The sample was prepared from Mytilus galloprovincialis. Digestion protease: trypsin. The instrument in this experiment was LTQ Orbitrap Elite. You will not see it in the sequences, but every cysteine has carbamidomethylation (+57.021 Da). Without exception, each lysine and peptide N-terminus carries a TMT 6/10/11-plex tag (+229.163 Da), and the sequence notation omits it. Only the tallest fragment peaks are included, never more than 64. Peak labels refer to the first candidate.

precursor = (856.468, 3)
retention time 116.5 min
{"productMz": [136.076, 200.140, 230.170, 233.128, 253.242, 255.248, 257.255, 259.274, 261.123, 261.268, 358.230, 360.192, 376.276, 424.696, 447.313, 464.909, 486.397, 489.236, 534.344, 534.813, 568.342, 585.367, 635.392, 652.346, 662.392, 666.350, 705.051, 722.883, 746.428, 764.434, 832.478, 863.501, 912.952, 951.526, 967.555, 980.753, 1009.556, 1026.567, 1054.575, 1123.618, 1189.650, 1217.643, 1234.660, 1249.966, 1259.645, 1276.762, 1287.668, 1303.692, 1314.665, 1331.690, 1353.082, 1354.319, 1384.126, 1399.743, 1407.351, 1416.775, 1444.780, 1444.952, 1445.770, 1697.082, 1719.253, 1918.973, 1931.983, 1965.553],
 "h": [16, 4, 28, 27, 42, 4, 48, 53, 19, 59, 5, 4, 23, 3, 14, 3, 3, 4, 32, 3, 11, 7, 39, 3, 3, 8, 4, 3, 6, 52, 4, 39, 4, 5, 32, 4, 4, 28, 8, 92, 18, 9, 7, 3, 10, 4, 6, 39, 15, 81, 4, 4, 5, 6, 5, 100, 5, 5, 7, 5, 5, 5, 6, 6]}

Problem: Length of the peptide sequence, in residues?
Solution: 19 residues.

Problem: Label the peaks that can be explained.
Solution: 376.276 [y1], 447.313 [y2], 534.344 [y3], 635.392 [y4], 764.434 [y5], 863.501 [y6], 1026.567 [y7], 1123.618 [y8], 358.230 [b1], 585.367 [b3], 967.555 [b7], 1054.575 [b8], 1217.643 [b9], 1331.690 [b10], 666.350 [b10++], 1444.780 [b11], 722.883 [b11++], 746.428 [y5-H2O], 568.342 [b3-NH3], 1314.665 [b10-NH3], 1189.650 [a9], 1303.692 [a10], 1416.775 [a11], 233.128 [int. PY-CO], 261.123 [int. PY], 360.192 [int. PYV], 489.236 [int. PYVE], 136.076 [immonium Y], 230.170 [tag ion]

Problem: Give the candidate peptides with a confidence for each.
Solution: QARPVADSYNIPYVETSAK
Est. probability: 99%

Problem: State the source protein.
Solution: small monomeric GTPase (MGAL_10B027263, A0A8B6DDK2), residues 129 to 147 (shared; other genes: 1).

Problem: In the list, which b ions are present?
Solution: b1, b3, b7, b8, b9, b10 and b11.

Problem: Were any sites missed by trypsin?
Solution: No missed sites.

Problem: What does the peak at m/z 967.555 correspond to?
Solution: The ion b7 gives the peak at m/z 967.555; it corresponds to the first 7 residues (QARPVAD), charge 1+.